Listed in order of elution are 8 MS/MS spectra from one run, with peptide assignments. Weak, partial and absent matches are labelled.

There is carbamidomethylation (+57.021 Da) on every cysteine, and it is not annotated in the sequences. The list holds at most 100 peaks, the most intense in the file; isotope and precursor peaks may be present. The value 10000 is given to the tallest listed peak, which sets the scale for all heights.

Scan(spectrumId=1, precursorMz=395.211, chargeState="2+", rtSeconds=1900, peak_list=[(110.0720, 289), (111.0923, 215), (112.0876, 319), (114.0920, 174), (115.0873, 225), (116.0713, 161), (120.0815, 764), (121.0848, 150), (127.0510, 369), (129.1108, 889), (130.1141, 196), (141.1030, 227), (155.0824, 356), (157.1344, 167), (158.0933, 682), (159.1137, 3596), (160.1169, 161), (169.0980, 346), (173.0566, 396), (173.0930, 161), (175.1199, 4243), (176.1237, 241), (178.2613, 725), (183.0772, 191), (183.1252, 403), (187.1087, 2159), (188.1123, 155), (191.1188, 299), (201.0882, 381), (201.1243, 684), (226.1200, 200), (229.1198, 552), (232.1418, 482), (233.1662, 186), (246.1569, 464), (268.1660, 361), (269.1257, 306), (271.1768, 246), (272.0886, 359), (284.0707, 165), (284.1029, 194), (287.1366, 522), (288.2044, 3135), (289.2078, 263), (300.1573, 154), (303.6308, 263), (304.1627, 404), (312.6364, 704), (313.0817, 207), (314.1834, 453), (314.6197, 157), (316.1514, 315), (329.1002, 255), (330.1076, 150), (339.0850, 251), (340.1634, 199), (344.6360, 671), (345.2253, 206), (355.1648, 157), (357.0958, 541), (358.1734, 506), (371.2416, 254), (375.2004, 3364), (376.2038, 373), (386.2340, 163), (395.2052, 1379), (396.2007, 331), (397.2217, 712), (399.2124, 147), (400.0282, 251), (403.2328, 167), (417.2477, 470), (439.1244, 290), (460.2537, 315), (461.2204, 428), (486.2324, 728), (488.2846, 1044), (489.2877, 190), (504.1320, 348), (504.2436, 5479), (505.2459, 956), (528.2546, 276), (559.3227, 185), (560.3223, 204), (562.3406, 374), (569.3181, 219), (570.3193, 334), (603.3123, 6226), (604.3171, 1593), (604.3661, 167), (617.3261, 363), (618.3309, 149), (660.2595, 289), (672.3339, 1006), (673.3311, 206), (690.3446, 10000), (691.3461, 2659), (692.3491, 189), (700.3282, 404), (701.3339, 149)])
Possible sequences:
1. VSVEAER: 0.98
Mods: none | Molecular formula: C32H56N10O13 | Theoretical neutral mass: 788.4028 Da | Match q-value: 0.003 | Protein: Ammonium transporter (amtB, Q2K368) | Taxon: Rhizobium etli
Assignments:
y6	690.3446
y5	603.3123
y4	504.2436
y1	175.1199
a2	159.1137
y3	375.2004
y6 isotope	691.3461
b2	187.1087
y5 isotope	604.3171
y6-18	672.3339
y4 isotope	505.2459
y4-18	486.2324
VE-28 internal	201.1243
y1-17	158.0933
VE internal	229.1198
y2-17	287.1366
y3-17	358.1734
y2	304.1627
EA internal	201.0882
y3 isotope	376.2038
b3-18	268.1660
b2-18	169.0980
Imm-R-17	112.0876
SVE internal	316.1514
y1 isotope	176.1237
y6-18 isotope	673.3311
EA-18 internal	183.0772
y6 2nd isotope	692.3491
a2 isotope	160.1169
EA-28 internal	173.0930
b2 isotope	188.1123
VEA internal	300.1573

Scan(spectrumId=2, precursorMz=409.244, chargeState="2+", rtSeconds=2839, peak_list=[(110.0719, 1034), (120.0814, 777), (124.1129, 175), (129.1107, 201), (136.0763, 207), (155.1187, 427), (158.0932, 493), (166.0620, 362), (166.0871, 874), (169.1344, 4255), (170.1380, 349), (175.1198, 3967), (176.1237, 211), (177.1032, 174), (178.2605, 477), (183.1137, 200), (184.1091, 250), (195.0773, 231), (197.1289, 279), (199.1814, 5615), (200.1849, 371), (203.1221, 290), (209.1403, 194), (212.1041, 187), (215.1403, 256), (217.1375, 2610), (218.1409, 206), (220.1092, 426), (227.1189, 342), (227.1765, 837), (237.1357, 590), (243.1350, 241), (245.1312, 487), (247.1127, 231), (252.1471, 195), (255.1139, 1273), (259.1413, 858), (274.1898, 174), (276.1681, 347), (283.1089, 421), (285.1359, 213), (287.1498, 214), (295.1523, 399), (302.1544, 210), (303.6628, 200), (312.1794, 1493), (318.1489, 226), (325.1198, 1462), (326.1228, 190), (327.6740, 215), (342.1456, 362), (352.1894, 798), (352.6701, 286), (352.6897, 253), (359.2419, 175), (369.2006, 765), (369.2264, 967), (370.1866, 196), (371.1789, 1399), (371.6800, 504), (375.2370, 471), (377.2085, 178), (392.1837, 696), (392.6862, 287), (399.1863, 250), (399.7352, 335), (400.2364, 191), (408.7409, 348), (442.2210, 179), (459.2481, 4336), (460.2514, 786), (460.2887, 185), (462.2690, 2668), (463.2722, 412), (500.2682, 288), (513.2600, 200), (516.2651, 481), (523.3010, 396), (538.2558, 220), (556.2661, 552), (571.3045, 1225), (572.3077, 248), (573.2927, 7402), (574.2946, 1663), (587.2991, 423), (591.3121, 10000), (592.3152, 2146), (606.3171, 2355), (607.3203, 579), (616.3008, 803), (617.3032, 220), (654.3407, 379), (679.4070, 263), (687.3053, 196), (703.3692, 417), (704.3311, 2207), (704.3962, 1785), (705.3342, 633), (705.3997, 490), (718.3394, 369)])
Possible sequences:
1. LIESVTR: 0.95
Mods: none | Molecular formula: C35H64N10O12 | Theoretical neutral mass: 816.4705 Da | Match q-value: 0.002 | Protein: Glucosamine--fructose-6-phosphate aminotransferase protein (glmS2, Q2K306) | Taxon: Rhizobium etli
Assignments:
y5	591.3121
a2	199.1814
y1	175.1198
y4	462.2690
y5 isotope	592.3152
y6	704.3962
y2-17	259.1413
b2	227.1765
y1-17	158.0932
y6 isotope	705.3997
y3	375.2370
y4 isotope	463.2722
a2 isotope	200.1849
y2	276.1681
IE-28 internal	215.1403
IE internal	243.1350
y1 isotope	176.1237
Probable co-eluting peptide: VM[Oxidation]AMPPR/2 at m/z 409.21, with b2 247.1127, b3 318.1489, y3 369.2264, y4 500.2682, y5 571.3045, y6 718.3394

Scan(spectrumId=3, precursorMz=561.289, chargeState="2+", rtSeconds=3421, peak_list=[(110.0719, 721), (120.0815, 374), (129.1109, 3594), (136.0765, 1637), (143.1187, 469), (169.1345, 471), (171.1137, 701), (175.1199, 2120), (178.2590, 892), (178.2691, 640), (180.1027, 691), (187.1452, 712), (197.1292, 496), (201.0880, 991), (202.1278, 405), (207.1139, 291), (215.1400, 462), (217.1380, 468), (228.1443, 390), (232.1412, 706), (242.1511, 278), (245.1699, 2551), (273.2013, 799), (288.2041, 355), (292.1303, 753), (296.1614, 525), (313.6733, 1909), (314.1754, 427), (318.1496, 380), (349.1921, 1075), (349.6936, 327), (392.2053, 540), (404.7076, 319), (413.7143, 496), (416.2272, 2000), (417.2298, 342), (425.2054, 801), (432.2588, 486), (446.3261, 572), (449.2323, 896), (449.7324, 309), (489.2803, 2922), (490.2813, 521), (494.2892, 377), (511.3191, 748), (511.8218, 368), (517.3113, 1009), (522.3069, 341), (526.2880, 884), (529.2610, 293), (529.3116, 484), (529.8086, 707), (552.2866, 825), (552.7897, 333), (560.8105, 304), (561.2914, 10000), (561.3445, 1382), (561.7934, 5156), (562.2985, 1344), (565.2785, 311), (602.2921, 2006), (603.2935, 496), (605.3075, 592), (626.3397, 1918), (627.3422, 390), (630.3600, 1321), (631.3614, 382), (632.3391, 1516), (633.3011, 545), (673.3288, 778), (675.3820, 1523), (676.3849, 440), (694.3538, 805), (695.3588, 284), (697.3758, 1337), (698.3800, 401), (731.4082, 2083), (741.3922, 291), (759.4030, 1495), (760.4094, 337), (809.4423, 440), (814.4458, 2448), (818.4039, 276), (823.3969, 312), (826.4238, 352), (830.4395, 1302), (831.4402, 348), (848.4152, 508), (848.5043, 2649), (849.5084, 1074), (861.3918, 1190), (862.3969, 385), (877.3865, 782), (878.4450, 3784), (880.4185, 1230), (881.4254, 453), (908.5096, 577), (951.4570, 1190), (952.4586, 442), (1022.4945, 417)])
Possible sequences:
1. [Gln->pyro-Glu]-QIAEAHGGSLR: 0.95
Mods: cyclisation to pyroglutamate on the N-terminus | Molecular formula: C47H76N16O16 | Theoretical neutral mass: 1120.5625 Da | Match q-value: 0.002 | Protein: histidine kinase (chvG, Q2KE68) | Taxon: Rhizobium etli
Assignments:
parent^2+	561.2914
parent^2+ isotope	561.7934
y5	489.2803
y1	175.1199
y6	626.3397
y6^2+	313.6733
parent^2+ 2nd isotope	562.2985
y7	697.3758
y7^2+	349.1921
y9^2+	449.2323
parent-18^2+	552.2866
b4	425.2054
Imm-H	110.0719
a6	605.3075
b6	633.3011
b3	296.1614
y5 isotope	490.2813
a2	197.1292
y8^2+	413.7143
y4	432.2588
y6^2+ isotope	314.1754
y7 isotope	698.3800
y6 isotope	627.3422
y2	288.2041
y8	826.4238
parent-18^2+ isotope	552.7897
y7^2+ isotope	349.6936
y8-18^2+	404.7076
y9^2+ isotope	449.7324
b2-18	207.1139

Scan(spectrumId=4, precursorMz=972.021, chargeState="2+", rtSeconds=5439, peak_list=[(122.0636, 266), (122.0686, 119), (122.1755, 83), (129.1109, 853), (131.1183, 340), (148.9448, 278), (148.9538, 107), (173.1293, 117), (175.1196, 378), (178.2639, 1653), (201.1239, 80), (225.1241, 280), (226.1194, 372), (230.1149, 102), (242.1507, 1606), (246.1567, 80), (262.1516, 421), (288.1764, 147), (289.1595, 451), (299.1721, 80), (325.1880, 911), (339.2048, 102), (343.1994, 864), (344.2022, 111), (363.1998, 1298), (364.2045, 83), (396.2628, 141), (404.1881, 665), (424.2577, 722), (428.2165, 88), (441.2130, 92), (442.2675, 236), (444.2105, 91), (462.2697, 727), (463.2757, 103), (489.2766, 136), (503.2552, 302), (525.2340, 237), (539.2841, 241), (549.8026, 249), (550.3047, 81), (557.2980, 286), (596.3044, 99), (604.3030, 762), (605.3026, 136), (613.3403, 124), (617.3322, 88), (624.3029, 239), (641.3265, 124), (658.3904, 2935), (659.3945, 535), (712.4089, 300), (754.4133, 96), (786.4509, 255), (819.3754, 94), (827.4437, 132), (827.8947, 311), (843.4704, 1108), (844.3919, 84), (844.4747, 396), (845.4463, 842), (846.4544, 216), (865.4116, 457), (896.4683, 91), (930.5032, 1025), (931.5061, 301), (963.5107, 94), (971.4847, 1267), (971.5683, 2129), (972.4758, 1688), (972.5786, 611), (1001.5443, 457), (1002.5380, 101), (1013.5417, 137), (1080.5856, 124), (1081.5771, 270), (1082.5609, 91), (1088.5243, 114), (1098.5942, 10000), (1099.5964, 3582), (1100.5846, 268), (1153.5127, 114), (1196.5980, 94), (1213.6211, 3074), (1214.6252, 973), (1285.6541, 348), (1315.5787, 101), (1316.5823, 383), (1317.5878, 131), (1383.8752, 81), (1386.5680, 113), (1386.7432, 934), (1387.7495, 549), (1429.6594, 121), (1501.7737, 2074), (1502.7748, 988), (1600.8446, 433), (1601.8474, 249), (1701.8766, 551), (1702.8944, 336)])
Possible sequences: unknown

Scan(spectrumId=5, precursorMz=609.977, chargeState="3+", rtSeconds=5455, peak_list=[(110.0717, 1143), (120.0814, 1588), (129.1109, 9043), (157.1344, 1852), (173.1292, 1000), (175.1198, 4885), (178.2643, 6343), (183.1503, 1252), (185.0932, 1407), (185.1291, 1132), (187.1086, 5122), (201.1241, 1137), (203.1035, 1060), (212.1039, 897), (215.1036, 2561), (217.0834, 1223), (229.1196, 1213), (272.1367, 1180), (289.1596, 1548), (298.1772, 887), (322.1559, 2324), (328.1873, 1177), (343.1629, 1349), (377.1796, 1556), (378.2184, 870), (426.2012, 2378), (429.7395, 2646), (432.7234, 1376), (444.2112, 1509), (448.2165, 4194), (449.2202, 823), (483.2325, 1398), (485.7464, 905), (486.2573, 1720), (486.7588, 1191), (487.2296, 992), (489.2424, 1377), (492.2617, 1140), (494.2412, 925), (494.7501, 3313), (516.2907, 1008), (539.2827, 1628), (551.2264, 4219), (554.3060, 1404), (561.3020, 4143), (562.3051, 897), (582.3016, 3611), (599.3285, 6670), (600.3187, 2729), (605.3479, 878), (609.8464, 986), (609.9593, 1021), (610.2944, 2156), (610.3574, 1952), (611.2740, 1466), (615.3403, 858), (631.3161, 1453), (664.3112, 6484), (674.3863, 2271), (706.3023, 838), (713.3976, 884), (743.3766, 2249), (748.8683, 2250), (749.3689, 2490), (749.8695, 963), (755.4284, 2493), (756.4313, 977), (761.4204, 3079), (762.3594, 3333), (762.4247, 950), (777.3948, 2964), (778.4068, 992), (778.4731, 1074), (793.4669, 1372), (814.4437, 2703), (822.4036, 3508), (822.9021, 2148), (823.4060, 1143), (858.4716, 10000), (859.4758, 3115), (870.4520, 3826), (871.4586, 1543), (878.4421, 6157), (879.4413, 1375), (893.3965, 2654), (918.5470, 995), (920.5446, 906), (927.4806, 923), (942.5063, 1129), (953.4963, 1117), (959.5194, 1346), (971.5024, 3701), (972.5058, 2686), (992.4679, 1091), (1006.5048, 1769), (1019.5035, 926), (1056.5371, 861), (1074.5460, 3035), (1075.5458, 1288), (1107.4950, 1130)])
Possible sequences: unidentified

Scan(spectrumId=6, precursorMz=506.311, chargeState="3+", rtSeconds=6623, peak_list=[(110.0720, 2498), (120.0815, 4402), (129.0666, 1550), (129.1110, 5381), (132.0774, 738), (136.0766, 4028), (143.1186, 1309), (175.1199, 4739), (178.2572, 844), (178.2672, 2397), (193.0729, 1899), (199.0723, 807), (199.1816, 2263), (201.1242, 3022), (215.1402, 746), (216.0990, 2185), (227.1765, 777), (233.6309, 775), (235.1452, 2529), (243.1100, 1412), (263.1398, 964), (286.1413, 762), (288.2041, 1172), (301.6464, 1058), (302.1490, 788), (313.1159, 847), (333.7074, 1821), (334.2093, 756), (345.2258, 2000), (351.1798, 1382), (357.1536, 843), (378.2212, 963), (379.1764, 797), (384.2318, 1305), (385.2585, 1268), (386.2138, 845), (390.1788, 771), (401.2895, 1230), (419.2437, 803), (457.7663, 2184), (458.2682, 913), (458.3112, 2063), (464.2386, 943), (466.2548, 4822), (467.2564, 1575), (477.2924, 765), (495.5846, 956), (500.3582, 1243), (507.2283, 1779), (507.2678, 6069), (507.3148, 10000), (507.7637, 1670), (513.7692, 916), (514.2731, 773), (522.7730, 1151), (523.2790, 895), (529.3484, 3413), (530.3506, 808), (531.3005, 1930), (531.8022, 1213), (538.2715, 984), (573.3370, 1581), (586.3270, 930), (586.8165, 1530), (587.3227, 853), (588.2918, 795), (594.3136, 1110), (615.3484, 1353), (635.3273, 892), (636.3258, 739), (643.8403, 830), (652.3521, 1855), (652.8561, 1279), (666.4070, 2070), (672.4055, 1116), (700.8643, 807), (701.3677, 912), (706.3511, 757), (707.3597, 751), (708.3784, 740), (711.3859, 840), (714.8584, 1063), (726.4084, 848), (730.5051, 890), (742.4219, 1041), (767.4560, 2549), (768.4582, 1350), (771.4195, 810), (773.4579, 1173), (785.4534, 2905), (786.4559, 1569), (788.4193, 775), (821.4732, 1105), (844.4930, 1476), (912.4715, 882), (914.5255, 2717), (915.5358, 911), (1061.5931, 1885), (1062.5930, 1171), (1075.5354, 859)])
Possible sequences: no confident match
Seems to contain ions of: TNNQFFTHALGLR/3 at m/z 506.93, with y1 175.1199, b2 216.0990, y2 288.2041, y3 345.2258, y4 458.3112, y5 529.3484, y6 666.4070, y7 767.4560, y8 914.5255, y9 1061.5931

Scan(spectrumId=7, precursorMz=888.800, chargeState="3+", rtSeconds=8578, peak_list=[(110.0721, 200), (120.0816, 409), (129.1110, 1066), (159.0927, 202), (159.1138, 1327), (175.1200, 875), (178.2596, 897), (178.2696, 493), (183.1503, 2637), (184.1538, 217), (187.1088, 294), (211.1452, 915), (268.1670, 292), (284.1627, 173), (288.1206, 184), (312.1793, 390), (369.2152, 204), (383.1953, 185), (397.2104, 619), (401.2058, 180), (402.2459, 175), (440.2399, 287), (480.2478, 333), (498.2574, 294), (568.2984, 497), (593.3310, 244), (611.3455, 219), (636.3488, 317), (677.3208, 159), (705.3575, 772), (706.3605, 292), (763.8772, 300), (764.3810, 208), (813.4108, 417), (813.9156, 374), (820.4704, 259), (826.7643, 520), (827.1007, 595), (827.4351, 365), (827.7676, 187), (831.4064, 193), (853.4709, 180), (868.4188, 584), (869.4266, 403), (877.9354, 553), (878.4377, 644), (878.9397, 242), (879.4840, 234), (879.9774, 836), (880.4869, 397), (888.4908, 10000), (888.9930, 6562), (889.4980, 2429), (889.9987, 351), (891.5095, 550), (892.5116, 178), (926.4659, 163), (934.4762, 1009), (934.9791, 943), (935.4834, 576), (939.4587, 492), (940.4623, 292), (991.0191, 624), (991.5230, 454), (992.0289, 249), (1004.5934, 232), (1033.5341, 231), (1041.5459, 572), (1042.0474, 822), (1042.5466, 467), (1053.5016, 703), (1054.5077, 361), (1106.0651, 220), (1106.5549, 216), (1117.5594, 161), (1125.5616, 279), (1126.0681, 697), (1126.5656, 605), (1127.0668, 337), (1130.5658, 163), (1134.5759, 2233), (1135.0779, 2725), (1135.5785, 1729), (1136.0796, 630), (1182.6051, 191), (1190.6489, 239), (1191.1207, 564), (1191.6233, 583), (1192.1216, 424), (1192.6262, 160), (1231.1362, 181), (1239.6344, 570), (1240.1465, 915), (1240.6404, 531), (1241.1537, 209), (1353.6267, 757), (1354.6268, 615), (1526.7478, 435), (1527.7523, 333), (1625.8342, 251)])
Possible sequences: no reliable match

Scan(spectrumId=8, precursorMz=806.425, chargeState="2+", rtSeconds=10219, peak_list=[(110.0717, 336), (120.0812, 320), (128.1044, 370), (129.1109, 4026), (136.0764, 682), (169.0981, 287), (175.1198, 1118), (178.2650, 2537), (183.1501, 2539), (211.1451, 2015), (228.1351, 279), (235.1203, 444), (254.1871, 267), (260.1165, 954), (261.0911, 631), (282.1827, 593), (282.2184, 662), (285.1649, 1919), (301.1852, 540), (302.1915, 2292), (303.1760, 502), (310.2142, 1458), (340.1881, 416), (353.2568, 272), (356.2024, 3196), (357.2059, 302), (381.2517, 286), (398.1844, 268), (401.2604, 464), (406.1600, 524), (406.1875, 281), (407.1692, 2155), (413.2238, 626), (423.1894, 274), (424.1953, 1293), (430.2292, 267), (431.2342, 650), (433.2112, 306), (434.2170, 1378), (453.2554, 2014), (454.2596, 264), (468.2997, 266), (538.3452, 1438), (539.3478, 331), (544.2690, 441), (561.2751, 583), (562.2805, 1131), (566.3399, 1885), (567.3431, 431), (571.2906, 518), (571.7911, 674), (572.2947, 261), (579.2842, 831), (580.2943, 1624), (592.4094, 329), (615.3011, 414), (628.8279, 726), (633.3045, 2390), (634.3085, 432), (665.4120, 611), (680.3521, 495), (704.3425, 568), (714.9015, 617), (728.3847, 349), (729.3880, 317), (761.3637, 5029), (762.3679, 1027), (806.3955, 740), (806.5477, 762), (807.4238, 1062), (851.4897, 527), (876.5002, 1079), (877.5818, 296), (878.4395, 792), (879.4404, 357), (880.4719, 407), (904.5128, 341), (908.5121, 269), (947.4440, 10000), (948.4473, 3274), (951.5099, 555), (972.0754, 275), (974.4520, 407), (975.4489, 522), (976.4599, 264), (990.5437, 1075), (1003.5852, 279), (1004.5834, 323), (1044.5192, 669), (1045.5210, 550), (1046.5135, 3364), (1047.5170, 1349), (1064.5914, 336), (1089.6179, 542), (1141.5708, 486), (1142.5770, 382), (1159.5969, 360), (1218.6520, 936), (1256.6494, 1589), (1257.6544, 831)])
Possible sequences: none found

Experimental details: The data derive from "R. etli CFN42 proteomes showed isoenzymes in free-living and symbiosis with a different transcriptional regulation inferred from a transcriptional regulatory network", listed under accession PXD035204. Organism: Rhizobium etli CFN 42. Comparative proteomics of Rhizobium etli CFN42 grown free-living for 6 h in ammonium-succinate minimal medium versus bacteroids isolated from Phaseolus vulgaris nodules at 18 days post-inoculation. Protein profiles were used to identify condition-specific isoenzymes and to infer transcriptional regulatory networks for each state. Sample conditions: strain: CFN42; material: bacteroids from root nodules; setting: symbiosis with Phaseolus vulgaris; time: 18 days post-inoculation. The enzyme used for digestion was trypsin. Mass spectrometer: LTQ. Fragmentation method: HCD.